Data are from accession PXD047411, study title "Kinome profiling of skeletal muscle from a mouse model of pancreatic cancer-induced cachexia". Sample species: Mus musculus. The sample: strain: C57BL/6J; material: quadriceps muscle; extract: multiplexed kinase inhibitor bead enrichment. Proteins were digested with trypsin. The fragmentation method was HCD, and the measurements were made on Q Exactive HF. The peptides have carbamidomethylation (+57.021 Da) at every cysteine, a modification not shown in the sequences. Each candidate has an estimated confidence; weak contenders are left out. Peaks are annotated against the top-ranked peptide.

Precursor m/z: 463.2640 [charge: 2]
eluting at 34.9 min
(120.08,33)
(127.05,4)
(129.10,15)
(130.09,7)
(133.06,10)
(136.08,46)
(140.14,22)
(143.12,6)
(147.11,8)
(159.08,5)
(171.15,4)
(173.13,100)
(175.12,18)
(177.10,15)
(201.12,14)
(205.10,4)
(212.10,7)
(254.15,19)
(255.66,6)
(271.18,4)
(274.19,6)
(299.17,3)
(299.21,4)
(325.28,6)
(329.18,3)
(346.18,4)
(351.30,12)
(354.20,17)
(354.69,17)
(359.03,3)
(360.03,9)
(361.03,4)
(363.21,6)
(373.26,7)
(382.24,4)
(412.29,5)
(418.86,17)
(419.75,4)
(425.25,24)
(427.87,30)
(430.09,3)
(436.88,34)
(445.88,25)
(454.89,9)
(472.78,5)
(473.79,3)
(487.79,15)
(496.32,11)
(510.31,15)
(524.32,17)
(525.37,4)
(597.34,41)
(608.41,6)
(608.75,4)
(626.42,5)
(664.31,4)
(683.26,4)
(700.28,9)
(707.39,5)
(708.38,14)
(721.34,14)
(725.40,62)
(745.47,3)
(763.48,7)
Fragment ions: y_1 (175.12), y_2 (274.19), y_3 (373.26), y_4 (510.31), y_4^2+ (255.66), y_5 (597.34), y_5^2+ (299.17), y_6 (725.40), y_6^2+ (363.21), y_7^2+ (419.75), b_2 (201.12), b_3 (329.18), y_6-H2O (707.39), y_6-NH3 (708.38), y_6-H2O^2+ (354.20), y_6-NH3^2+ (354.69), a_2 (173.13)
Rank 1: SIQSHVVR (0.99)
Modified residues: none
Elemental formula: C39H68N14O12
Calculated monoisotopic mass: 924.5141 Da
Explained intensity: 40%
Cleavages seen: 7 of 7
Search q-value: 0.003
Protein match: Pyridoxal kinase (Pdxk, Q8K183)
Residues: 9-16
Protein's organism: Mus musculus
Precursor neutral mass: 924.513 Da
Order not fixed by the main ion series: none